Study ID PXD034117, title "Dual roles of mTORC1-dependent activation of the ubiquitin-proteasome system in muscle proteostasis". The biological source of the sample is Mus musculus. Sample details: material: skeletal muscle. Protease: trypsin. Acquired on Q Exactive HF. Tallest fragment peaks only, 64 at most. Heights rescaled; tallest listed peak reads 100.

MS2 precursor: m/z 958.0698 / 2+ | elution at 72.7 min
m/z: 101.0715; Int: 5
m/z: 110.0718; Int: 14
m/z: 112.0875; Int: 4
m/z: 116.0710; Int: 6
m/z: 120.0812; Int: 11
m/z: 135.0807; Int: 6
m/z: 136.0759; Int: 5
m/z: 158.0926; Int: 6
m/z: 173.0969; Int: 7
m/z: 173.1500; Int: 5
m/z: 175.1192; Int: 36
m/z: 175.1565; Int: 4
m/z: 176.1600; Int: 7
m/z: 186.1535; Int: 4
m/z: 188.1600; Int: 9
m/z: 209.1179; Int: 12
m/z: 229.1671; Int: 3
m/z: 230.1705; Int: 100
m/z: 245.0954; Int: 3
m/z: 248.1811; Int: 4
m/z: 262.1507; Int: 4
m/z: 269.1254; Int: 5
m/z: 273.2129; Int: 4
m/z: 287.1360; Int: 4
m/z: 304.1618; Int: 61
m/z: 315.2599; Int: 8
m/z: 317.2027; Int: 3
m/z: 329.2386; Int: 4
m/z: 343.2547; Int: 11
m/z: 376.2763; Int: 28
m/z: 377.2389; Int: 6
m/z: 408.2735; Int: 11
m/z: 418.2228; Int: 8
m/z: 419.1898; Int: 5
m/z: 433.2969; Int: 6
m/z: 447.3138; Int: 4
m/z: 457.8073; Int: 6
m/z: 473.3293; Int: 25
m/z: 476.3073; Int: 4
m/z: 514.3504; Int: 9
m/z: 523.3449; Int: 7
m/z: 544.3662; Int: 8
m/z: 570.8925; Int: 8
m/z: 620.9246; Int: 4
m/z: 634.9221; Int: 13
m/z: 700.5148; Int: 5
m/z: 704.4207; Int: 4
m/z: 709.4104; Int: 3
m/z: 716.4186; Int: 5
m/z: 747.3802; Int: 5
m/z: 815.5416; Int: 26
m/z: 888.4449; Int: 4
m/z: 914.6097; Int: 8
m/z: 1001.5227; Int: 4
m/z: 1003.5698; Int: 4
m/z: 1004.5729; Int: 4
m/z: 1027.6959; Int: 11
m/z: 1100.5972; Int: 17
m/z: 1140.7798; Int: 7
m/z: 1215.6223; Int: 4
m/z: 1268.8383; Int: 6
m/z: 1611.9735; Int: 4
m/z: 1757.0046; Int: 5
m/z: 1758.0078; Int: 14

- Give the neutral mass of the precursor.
  1914.125 Da; that is (m/z − 1.00728) times 2.

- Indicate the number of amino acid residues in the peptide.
  Number of residues: 12.

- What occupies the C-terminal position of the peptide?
  Arginine [R].

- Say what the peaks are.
  - cleaved tag, 230.1705
- y2, 304.1618
- y1, 175.1192
- b3, 815.5416
- y9, 1100.5972
- b7++, 634.9221
- b1, 343.2547
- b5, 1027.6959
- b4, 914.6097
- b6++, 570.8925
- a1, 315.2599
- b6, 1140.7798
- b7, 1268.8383
- y1-NH3, 158.0926
- b2, 700.5148
- Q immonium, 101.0715
- y3, 419.1898
- b10, 1611.9735
- R-NH3 immonium, 112.0875
- y10, 1215.6223
- y2-NH3, 287.1360
- y8, 1001.5227
- y7, 888.4449

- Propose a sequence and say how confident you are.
  #1 (+229.16)-LK(+229.16)DVLLQVEDER: 0.99

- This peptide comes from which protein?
  Myosin-9 (Myh9, Q8VDD5), residues 1844 to 1855.

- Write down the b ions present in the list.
  b1, b2, b3, b4, b5, b6, b7 and b10.

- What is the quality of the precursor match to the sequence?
  Compared with the calculated m/z (958.0669), the error amounts to +3.1 ppm.

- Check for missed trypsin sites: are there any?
  1, namely after K2.